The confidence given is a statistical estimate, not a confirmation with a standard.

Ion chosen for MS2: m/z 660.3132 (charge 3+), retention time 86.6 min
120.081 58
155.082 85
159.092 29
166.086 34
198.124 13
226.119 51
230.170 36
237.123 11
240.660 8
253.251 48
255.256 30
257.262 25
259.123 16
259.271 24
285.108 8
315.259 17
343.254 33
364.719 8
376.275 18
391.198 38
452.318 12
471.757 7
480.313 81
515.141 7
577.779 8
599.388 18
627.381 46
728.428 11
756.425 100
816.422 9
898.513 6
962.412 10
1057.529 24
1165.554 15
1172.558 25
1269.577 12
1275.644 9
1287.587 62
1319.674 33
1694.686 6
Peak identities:
- y1, 166.086
- y2, 237.123
- y4, 391.198
- b1, 343.254
- b2, 480.313
- b2 2+, 240.660
- b3, 627.381
- b4, 756.425
- b5 2+, 471.757
- b6, 1057.529
- b7, 1172.558
- b8, 1287.587
- b7-H2O 2+, 577.779
- b8-H2O, 1269.577
- a1, 315.259
- a2, 452.318
- a3, 599.388
- a4, 728.428
- internal PG, 155.082
- internal PGA, 226.119
- F immonium, 120.081
- W immonium, 159.092
- tag ion, 230.170
Peptide candidates:
1. [+229.1629]-IHFEWDDDMGIPGAF | confident
Formula: C89[13C]4H128N19[15N]O26S; Monoisotopic mass: 1977.9134 Da; Precursor error: +2.2 ppm; Explained intensity: 74%; Cleavages seen: 11 of 14; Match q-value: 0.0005; Measured neutral mass: 1977.918 Da; Specificity: one end was not made by the enzyme; Stretches of unproven order: M9-I11, P12-G13

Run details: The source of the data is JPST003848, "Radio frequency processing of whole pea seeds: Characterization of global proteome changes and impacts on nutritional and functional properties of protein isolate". The sample is from Lathyrus oleraceus subsp. oleraceus. Proteolytic enzyme: trypsin. Tandem mass spectra were obtained on Q Exactive.